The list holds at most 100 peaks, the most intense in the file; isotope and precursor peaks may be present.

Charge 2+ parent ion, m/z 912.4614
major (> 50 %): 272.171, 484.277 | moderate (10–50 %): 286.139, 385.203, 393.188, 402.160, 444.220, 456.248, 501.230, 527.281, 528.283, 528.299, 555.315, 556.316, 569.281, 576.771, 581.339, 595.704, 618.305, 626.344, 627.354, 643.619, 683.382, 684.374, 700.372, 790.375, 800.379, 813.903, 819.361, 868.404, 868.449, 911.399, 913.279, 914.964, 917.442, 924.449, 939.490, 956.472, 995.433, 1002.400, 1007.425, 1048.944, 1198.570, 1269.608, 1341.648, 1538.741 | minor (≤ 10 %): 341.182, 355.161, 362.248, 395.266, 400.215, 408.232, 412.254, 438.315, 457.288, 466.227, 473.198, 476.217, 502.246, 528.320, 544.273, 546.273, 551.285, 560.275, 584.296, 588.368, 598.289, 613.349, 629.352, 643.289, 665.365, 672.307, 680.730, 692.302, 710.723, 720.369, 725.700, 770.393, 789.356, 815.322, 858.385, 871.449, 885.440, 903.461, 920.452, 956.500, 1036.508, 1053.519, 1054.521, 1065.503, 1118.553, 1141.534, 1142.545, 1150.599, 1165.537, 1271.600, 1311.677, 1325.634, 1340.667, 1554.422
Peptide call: ADVVVAAGSDAPVEVGDPR (prob. 0.99)
Mods: none
Precursor mass error: +1.2 ppm
Matched intensity: 44%
Cleavages seen: 12 of 18
Source protein: Metal-dependent hydrolase (CCNA_00695, A0A0H3C7L1)
Protein positions: 433-451
Organism: Caulobacter vibrioides
Marked peaks: 272.17 is y(2) | 286.14 is b(3) | 385.20 is b(4) | 444.22 is y(4) | 484.28 is b(5) | 555.32 is b(6) | 556.32 is b(6) isotope | 626.34 is b(7) | 665.37 is b(8)-H2O | 683.38 is b(8) | 720.37 is y(15)++ | 770.39 is b(9) | 868.45 is y(8) | 885.44 is b(10) | 903.46 is precursor-H2O++ | 939.49 is y(9) | 956.47 is b(11) | 1036.51 is y(10)-H2O | 1053.52 is b(12) | 1054.52 is y(10) | 1141.53 is y(11) | 1142.55 is y(11) isotope | 1198.57 is y(12) | 1269.61 is y(13) | 1340.67 is y(14)

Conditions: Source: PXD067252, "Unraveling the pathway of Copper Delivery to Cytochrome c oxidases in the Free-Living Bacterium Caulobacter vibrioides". Source organism: Caulobacter vibrioides NA1000. Proteins were subjected to digestion with trypsin. Measured on timsTOF Pro.